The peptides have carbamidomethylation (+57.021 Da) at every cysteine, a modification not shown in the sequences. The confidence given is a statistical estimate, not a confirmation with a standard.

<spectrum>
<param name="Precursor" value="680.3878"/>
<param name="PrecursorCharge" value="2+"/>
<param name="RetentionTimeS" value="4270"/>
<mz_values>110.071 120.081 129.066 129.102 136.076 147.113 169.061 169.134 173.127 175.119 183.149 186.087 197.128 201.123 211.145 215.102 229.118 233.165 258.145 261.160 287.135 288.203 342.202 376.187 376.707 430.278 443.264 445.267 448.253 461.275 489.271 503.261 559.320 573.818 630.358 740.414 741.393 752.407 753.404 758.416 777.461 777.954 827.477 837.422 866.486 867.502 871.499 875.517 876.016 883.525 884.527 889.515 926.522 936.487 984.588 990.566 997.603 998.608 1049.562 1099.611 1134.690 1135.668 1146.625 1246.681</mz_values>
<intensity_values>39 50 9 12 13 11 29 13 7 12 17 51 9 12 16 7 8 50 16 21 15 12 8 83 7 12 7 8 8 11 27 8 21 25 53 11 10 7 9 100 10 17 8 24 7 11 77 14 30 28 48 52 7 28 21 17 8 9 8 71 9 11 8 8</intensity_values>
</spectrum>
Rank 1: LFDLLQAELAAR (0.99)
Elemental formula: C62H102N16O18; Calculated mass: 1358.7558 Da; Cleavages seen: 9 of 11; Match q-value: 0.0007; Precursor neutral mass: 1358.761 Da
Assigned peaks: y1 (175.119), y4 (430.278), y5 (559.320), y6 (630.358), y7 (758.416), y8 (871.499), y9 (984.588), y10 (1099.611), y11 (1246.681), b2 (261.160), b3 (376.187), b4 (489.271), y7-NH3 (741.393), a2 (233.165), a4 (461.275), DL-CO internal (201.123), DL internal (229.118), DLL internal (342.202), imm. F (120.081)

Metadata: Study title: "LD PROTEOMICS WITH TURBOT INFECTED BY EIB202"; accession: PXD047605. Source species: Scophthalmus maximus. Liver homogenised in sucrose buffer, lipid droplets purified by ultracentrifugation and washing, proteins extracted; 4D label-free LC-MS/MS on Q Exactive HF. Recorded for this sample: material: liver lipid droplets; time: 48 hours post-injection; treatment: PBS injection (control). Protease used: trypsin. How were the spectra acquired? On Q Exactive HF, using HCD.